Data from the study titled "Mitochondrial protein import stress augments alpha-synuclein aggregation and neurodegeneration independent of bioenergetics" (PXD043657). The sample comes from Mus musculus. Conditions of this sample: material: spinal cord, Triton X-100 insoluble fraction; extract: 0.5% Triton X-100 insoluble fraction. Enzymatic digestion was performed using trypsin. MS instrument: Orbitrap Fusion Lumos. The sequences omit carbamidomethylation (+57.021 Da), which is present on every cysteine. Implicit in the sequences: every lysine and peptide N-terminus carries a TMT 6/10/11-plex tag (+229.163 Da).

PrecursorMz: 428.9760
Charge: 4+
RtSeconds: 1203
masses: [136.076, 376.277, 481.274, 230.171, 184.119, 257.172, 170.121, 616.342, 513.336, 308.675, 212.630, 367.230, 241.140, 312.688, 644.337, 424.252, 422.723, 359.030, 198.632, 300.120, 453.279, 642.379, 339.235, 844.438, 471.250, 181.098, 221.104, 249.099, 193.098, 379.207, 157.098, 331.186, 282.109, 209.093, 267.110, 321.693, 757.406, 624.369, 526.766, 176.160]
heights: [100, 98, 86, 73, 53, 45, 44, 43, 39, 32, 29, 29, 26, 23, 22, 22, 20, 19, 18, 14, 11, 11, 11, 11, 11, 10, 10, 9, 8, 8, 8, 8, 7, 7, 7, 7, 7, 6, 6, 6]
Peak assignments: 136.076 is imm(Y); 376.277 is y_1; 481.274 is b_3; 230.171 is whole tag; 184.119 is b_1^2+; 257.172 is y_2^2+; 616.342 is a_4; 513.336 is y_2; 212.630 is b_2^2+; 367.230 is b_1; 241.140 is b_3^2+; 312.688 is y_3-H2O^2+; 644.337 is b_4; 424.252 is b_2; 422.723 is y_5^2+; 300.120 is internal-PSD; 453.279 is a_3; 642.379 is y_3; 339.235 is a_1; 844.438 is y_5; 471.250 is y_6^2+; 249.099 is internal-EH-H2O; 379.207 is y_4^2+; 282.109 is internal-PSD-H2O; 267.110 is internal-EH; 321.693 is y_3^2+; 757.406 is y_4; 624.369 is y_3-H2O; 526.766 is y_7-NH3^2+
Plausible peptides: {"HGGYQPSDEHK": "secure, 99%"}
Elemental formula: C69[13C]8H115N19[15N]2O23; Monoisotopic mass: 1711.8684 Da; Backbone bonds with an ion: 10 of 10; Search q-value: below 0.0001; Protein match: Creatine kinase B-type (Ckb, Q04447); Neutral mass: 1711.875 Da